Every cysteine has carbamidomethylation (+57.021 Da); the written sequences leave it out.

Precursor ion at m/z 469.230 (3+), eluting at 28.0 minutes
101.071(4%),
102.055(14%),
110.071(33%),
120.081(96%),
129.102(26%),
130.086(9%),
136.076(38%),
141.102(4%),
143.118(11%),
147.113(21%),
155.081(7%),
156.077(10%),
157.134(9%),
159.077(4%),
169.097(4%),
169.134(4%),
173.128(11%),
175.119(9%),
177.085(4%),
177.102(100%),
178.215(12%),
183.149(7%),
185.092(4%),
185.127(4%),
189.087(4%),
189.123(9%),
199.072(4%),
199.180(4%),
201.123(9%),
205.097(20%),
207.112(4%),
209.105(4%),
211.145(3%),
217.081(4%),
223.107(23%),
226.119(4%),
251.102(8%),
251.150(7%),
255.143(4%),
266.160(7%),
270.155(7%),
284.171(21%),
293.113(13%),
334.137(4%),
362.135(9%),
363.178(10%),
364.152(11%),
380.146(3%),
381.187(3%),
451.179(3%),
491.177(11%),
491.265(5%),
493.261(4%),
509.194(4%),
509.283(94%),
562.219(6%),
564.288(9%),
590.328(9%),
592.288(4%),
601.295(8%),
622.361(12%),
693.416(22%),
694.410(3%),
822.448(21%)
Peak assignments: 147.113 (y1 +K), 284.171 (y2 +H), 509.283 (y4 +PQ), 255.143 (y4²⁺), 622.361 (y5 +L), 693.416 (y6 +A), 822.448 (y7 +E), 493.261 (y8²⁺ +Y), 601.295 (y10²⁺ +ES), 205.097 (b2 +GF), 334.137 (b3 +E), 129.102 (y1-H2O), 130.086 (y1-NH3), 266.160 (y2-H2O), 491.265 (y4-H2O), 592.288 (y10-H2O²⁺), 177.102 (a2), 157.134 (int(AL-CO)), 183.149 (int(LP-CO)), 185.127 (int(AL)), 189.087 (int(ES-CO)), 199.072 (int(ES-H2O)), 211.145 (int(LP)), 217.081 (int(ES)), 223.107 (int(SY-CO)), 226.119 (int(PQ)), 251.102 (int(SY)), 293.113 (int(YE)), 362.135 (int(ESY-H2O)), 363.178 (int(PQH)), 364.152 (int(FES)), 380.146 (int(ESY)), 451.179 (int(SYEA)), 509.194 (int(ESYE)), 101.071 (imm. Q), 102.055 (imm. E), 110.071 (imm. H), 120.081 (imm. F), 136.076 (imm. Y), 694.410 (y6 13C)
Putative peptide: GFESYEALPQHK 99%
Modifications: none | Cleavages seen: 9 of 11 | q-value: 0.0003 | Neutral mass: 1404.668 Da | Termini: one end was not made by the enzyme | Order not shown by the fragments: G1-F2, P9-Q10

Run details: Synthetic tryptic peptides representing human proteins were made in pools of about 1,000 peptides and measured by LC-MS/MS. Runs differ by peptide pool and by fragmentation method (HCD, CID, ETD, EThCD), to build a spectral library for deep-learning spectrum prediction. Experimental condition: run type: standard; material: synthetic tryptic peptide pool. Data were collected with HCD fragmentation on Orbitrap Fusion ETD. Sample: chemically synthesised peptides.